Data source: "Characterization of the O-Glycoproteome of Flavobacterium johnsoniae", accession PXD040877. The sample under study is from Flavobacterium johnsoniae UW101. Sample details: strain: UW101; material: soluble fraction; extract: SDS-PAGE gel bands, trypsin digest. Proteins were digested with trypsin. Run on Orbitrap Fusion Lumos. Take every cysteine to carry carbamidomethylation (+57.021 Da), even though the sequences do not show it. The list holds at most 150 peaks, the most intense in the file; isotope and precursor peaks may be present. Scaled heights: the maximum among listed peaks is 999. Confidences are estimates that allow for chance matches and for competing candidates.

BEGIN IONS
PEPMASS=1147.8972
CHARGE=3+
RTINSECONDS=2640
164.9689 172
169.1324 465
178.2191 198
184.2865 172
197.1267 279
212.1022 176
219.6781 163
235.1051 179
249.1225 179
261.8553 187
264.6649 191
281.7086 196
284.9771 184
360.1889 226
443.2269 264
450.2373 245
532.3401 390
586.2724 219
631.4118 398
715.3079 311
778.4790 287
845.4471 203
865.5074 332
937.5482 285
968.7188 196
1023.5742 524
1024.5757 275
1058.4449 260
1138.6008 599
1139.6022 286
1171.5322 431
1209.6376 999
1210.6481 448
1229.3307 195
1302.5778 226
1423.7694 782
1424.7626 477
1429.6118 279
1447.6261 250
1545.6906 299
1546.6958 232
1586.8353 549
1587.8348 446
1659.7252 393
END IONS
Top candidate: DM[+15.9949]NAGSVHTLIM[+15.9949]SGVNPVYTLADSASFVSGLKK (about even, 55%); else DM[+15.9949]NAGSVH[+15.9949]TLIMSGVNPVYTLADSASFVSGLKK (less likely, 30%)
The peaks do not settle the modification site.
Protein match: 4Fe-4S ferredoxin, iron-sulfur binding domain protein (Fjoh_1635, A5FJF2)
Position in protein: 395-427
Measured neutral mass: 3440.670 Da
Fragment annotation under the best match: 169.1324 -> int(PV-CO) | 197.1267 -> int(PV) | 212.1022 -> int(NP) | 235.1051 -> int(SF) | 360.1889 -> int(PVY) | 532.3401 -> y(5) | 631.4118 -> y(6) | 715.3079 -> b(14)-NH3(2+) | 778.4790 -> y(7) | 865.5074 -> y(8) | 1023.5742 -> y(10) | 1024.5757 -> y(10) M+1 | 1138.6008 -> y(11) | 1139.6022 -> y(11) M+1 | 1209.6376 -> y(12) | 1210.6481 -> y(12) M+1 | 1302.5778 -> b(12) | 1423.7694 -> y(14) | 1424.7626 -> y(14) M+1 | 1545.6906 -> b(15) | 1546.6958 -> b(15) M+1 | 1586.8353 -> y(15) | 1587.8348 -> y(15) M+1 | 1659.7252 -> b(16)